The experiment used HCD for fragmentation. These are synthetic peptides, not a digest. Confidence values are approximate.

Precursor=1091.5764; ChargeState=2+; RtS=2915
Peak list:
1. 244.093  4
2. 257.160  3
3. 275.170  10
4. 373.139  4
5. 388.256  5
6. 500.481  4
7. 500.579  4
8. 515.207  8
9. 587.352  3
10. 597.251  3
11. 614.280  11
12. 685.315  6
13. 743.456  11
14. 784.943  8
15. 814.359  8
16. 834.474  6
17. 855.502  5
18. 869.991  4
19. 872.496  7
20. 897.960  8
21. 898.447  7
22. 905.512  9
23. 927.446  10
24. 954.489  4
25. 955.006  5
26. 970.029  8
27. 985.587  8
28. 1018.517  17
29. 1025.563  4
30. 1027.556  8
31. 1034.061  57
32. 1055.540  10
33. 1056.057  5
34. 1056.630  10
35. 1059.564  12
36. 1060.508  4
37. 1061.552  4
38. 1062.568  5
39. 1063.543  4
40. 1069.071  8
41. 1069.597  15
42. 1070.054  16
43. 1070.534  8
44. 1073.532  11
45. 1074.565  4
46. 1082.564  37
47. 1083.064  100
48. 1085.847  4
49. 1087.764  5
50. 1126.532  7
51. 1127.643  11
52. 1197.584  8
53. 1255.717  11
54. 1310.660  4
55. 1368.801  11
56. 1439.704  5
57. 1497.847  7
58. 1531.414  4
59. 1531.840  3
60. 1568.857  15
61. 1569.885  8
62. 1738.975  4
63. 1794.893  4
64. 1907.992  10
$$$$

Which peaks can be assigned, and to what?
244.093 b(2) | 257.160 y(2)-H2O | 275.170 y(2) | 373.139 b(3) | 388.256 y(3) | 515.207 b(5) | 587.352 y(5) | 597.251 b(6)-NH3 | 614.280 b(6) | 685.315 b(7) | 743.456 y(6) | 784.943 y(14)(2+) | 814.359 b(8) | 834.474 y(15)(2+) | 869.991 y(16)(2+) | 872.496 y(7) | 897.960 b(17)(2+) | 905.512 y(17)(2+) | 927.446 b(9) | 954.489 b(18)(2+) | 970.029 y(18)(2+) | 985.587 y(8) | 1018.517 b(19)(2+) | 1025.563 y(19)-NH3(2+) | 1034.061 y(19)(2+) | 1056.630 y(9) | 1082.564 p-H2O(2+) | 1083.064 p-NH3(2+) | 1126.532 b(11) | 1127.643 y(10) | 1197.584 b(12) | 1255.717 y(11) | 1310.660 b(13) | 1368.801 y(12) | 1439.704 b(14) | 1497.847 y(13) | 1568.857 y(14) | 1738.975 y(16) | 1794.893 b(17) | 1907.992 b(18)

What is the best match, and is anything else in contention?
* DQEAAVAELQAALERQALQK - secure

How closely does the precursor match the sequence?
A theoretical m/z of 1091.5768 puts the error at -0.3 ppm.

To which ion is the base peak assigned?
m/z 1083.064 = p-NH3(2+); the whole peptide after loss of ammonia.